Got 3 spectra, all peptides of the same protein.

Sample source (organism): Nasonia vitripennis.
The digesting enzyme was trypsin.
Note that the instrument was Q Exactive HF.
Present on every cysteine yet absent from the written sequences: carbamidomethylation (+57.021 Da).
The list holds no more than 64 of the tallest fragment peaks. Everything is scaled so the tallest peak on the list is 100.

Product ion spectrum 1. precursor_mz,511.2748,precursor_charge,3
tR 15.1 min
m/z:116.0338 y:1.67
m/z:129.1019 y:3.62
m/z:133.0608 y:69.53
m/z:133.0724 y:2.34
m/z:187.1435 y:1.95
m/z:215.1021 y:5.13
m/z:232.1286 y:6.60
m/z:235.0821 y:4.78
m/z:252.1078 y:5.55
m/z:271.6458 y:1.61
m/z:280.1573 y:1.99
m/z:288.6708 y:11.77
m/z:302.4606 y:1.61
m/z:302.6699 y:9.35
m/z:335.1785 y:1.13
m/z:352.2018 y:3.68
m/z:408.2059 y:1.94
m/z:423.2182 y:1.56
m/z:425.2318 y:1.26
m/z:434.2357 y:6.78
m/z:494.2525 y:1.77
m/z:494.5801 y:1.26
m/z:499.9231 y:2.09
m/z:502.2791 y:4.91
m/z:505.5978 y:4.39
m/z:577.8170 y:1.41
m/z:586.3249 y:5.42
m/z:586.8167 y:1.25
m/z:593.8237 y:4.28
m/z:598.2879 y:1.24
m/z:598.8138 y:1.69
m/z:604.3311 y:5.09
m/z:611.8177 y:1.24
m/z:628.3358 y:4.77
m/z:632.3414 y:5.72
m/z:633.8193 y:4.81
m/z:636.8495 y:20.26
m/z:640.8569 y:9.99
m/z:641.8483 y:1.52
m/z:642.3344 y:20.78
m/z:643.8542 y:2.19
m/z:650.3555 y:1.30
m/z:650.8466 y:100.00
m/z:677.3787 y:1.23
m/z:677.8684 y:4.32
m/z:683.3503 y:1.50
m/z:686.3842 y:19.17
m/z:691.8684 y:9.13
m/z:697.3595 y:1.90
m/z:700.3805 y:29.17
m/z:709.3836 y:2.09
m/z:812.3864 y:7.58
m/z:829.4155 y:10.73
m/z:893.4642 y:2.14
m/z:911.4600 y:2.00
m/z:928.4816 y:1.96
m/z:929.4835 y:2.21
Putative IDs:
1. NHRPVVGSRPAEVN: 99%
Fragment ions: {"y1-NH3": 116.0338, "y1": 133.0608, "y2-NH3": 215.1021, "y2": 232.1286, "b2-NH3": 235.0821, "b2": 252.1078, "b5²⁺": 302.6699, "b6²⁺": 352.2018, "b3": 408.2059, "b9²⁺": 502.2791, "prec-NH3³⁺": 505.5978, "b11-NH3²⁺": 577.8170, "b11²⁺": 586.3249, "b5": 604.3311, "y12-NH3²⁺": 632.3414, "y12²⁺": 640.8569, "b12-H2O²⁺": 641.8483, "b12-NH3²⁺": 642.3344, "b12²⁺": 650.8466, "b13-NH3²⁺": 691.8684, "b13²⁺": 700.3805, "y13²⁺": 709.3836, "y8-NH3": 812.3864, "y8": 829.4155, "y9-NH3": 911.4600, "y9": 928.4816, "y9 iso1": 929.4835}

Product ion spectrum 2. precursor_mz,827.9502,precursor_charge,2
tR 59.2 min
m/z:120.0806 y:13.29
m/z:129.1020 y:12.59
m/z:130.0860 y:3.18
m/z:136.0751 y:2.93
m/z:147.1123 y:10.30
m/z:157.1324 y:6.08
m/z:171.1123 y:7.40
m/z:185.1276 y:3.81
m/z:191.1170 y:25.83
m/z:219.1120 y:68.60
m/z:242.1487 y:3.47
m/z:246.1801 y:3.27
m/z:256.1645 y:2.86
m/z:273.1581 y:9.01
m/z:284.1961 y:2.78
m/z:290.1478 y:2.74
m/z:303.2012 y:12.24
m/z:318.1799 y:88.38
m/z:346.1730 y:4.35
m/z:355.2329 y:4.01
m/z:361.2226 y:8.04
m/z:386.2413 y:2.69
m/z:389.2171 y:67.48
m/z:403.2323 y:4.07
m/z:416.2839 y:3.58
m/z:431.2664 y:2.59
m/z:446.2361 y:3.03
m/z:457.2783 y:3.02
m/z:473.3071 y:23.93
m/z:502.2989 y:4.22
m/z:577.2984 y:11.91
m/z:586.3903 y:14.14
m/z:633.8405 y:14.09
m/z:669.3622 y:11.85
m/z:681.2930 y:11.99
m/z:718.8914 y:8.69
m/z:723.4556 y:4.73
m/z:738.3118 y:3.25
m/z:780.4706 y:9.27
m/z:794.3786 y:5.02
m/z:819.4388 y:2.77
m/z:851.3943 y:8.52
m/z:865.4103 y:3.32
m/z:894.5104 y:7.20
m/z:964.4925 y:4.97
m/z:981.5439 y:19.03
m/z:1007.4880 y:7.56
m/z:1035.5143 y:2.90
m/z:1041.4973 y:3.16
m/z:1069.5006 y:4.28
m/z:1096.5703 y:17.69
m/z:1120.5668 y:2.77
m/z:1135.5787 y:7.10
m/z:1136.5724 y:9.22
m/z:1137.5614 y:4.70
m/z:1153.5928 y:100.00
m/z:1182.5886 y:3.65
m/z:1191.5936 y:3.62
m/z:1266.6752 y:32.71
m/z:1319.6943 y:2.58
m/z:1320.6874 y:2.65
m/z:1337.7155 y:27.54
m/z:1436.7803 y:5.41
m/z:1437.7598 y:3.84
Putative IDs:
1. AFVAIGDSNGHIGLGVK: 99%
Fragment ions: {"Imm-F": 120.0806, "y1-H2O": 129.1020, "y1-NH3": 130.0860, "y1": 147.1123, "internal AI-CO": 157.1324, "internal VA": 171.1123, "internal AI": 185.1276, "a2": 191.1170, "b2": 219.1120, "internal AIG": 242.1487, "y2": 246.1801, "internal VAI": 284.1961, "y3": 303.2012, "b3": 318.1799, "a4": 361.2226, "b4": 389.2171, "y4": 416.2839, "internal FVAI": 431.2664, "y5": 473.3071, "b5": 502.2989, "y12²⁺": 577.2984, "y6": 586.3903, "y13²⁺": 633.8405, "y14²⁺": 669.3622, "y15²⁺": 718.8914, "y7": 723.4556, "y8": 780.4706, "prec-NH3²⁺": 819.4388, "y9": 894.5104, "y10": 981.5439, "b11": 1069.5006, "y11": 1096.5703, "y12-H2O": 1135.5787, "y12-NH3": 1136.5724, "y12": 1153.5928, "b12": 1182.5886, "y13": 1266.6752, "y14-H2O": 1319.6943, "y14-NH3": 1320.6874, "y14": 1337.7155, "y15": 1436.7803}

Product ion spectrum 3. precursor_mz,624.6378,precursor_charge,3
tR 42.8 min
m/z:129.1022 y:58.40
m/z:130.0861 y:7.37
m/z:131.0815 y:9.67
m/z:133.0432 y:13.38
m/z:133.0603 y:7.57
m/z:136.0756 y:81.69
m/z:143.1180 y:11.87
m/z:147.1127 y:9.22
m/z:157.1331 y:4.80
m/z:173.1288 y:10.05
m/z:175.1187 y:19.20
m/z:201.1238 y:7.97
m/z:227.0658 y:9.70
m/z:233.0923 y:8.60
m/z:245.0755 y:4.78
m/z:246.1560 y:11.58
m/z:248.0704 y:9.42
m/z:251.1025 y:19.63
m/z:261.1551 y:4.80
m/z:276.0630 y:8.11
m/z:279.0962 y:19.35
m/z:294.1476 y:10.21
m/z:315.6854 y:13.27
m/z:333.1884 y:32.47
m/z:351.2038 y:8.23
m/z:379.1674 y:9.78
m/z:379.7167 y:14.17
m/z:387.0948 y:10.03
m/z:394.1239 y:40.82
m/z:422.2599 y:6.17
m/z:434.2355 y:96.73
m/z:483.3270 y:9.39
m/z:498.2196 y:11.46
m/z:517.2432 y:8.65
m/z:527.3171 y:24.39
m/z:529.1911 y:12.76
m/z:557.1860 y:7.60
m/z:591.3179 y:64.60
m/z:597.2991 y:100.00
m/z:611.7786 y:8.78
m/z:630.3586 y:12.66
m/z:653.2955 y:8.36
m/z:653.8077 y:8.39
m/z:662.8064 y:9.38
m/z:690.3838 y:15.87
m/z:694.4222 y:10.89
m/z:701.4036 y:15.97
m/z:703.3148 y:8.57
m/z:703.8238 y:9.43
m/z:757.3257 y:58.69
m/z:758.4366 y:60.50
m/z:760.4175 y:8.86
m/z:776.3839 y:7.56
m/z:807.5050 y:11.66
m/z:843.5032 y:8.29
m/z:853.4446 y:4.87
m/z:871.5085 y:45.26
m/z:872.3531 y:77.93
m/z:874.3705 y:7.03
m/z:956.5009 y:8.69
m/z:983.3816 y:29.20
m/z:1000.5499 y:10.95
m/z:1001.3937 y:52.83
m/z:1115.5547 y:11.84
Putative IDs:
1. KLLQM[Oxidation]AGIEDCYTSAR: 99%
Fragment ions: {"Imm-C(cam)": 133.0432, "Imm-Y": 136.0756, "y1": 175.1187, "internal ED-H2O": 227.0658, "internal ED": 245.0755, "y2": 246.1560, "internal DC-CO": 248.0704, "internal DC": 276.0630, "b5²⁺": 315.6854, "y3": 333.1884, "b6²⁺": 351.2038, "y6²⁺": 379.1674, "b7²⁺": 379.7167, "y4": 434.2355, "b4": 483.3270, "y5": 597.2991, "b5": 630.3586, "b7-CH4SO": 694.4222, "b6": 701.4036, "y6": 757.3257, "b8-CH4SO": 807.5050, "b8": 871.5085, "y7": 872.3531, "y8-H2O": 983.3816, "b9": 1000.5499, "y8": 1001.3937}

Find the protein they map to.
Small ribosomal subunit protein uS5 (100115790, A0A7M7G622).

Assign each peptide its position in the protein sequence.
AFVAIGDSNGHIGLGVK (115-131), KLLQMAGIEDCYTSAR (201-216), NHRPVVGSRPAEVN (265-278).

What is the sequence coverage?
Residue count: 47 covered of 278 total (17%).